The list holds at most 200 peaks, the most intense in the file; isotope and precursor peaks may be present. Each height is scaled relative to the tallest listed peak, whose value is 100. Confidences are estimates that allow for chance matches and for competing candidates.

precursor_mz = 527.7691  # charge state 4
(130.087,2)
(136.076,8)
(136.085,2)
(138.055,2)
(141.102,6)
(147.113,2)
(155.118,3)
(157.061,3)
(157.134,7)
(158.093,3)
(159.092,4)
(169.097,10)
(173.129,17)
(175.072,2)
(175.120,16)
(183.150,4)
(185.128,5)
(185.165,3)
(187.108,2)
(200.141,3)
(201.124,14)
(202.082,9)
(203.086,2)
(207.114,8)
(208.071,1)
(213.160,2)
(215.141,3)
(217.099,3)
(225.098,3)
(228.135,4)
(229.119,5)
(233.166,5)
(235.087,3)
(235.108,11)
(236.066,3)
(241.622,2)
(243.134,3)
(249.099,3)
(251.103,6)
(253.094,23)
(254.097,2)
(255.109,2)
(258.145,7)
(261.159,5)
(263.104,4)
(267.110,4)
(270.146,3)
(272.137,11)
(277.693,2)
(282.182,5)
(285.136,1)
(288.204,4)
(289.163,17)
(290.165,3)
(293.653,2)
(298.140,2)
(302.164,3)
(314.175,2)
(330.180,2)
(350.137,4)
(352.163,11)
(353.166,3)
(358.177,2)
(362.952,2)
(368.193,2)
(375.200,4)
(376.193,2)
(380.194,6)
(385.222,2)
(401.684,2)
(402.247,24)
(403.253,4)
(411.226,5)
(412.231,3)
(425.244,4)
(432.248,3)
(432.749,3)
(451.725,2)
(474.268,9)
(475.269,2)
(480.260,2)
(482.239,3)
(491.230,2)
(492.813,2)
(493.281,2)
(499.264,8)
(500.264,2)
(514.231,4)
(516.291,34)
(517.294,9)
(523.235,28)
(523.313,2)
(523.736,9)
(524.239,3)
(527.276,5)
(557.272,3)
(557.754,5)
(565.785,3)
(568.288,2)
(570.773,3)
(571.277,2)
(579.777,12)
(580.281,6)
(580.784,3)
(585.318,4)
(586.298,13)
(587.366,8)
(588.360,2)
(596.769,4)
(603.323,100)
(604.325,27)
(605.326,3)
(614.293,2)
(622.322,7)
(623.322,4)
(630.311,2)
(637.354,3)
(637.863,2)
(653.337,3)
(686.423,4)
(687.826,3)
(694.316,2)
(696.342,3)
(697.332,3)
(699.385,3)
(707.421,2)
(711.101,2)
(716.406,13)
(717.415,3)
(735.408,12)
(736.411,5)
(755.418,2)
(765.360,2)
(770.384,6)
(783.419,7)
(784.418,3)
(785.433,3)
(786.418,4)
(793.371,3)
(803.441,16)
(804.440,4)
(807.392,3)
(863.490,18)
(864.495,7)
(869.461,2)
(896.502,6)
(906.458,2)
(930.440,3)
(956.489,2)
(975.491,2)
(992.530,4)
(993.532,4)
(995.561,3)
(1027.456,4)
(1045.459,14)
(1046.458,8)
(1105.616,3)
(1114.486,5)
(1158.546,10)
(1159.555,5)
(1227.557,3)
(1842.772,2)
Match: DHVKDTSFDLFSISNINR
Match confidence: secure
Chemical formula: C92H142N26O31; Calculated mass: 2107.0334 Da; Precursor mass error: +6.6 ppm; Bonds covered: 13 of 17; Organism: Mus musculus; Precursor neutral mass: 2107.047 Da; Order not fixed by the main ion series: D1-H2, D5-F8
Explained peaks: 158.09 -> y1-NH3; 173.13 -> int. SI-CO; 175.12 -> y1; 200.14 -> int. NI-CO; 201.12 -> int. SI; 202.08 -> int. SN; 203.09 -> int. SN iso1; 207.11 -> int. SF-CO; 217.10 -> int. SF-H2O; 225.10 -> a2; 228.14 -> int. NI; 229.12 -> int. DL; 233.17 -> int. LF-CO; 235.11 -> int. SF; 253.09 -> b2; 254.10 -> b2 iso1; 261.16 -> int. LF; 263.10 -> int. FD; 272.14 -> y2-NH3; 289.16 -> y2; 290.17 -> y2 iso1; 293.65 -> y5-NH3²⁺; 302.16 -> y5²⁺; 350.14 -> int. SFD; 352.16 -> b3; 353.17 -> b3 iso1; 385.22 -> y3-NH3; 402.25 -> y3; 403.25 -> y3 iso1; 480.26 -> b4; 499.26 -> y4-NH3; 500.26 -> y4-NH3 iso1; 514.23 -> b9-H2O²⁺; 516.29 -> y4; 517.29 -> y4 iso1; 523.24 -> b9²⁺; 523.74 -> b9²⁺ iso1; 524.24 -> b9²⁺ iso2; 570.77 -> b10-H2O²⁺; 571.28 -> b10-H2O²⁺ iso1; 579.78 -> b10²⁺; 580.28 -> b10²⁺ iso1; 580.78 -> b10²⁺ iso2; 585.32 -> y5-H2O; 586.30 -> y15³⁺; 603.32 -> y5; 604.33 -> y5 iso1; 605.33 -> y5 iso2; 687.83 -> b12-H2O²⁺; 699.39 -> y6-NH3; 716.41 -> y6; 717.42 -> y6 iso1; 765.36 -> b7-H2O; 785.43 -> y7-H2O; 786.42 -> y7-NH3; 803.44 -> y7; 804.44 -> y7 iso1; 930.44 -> b8; 1027.46 -> b9-H2O; 1045.46 -> b9; 1046.46 -> b9 iso1; 1158.55 -> b10; 1159.56 -> b10 iso1

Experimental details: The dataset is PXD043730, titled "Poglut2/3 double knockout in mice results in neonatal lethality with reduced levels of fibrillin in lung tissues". Organism of origin: Mus musculus. Enzyme used for proteolysis: trypsin. Mass spectrometer: Q Exactive. Fragmentation method: HCD.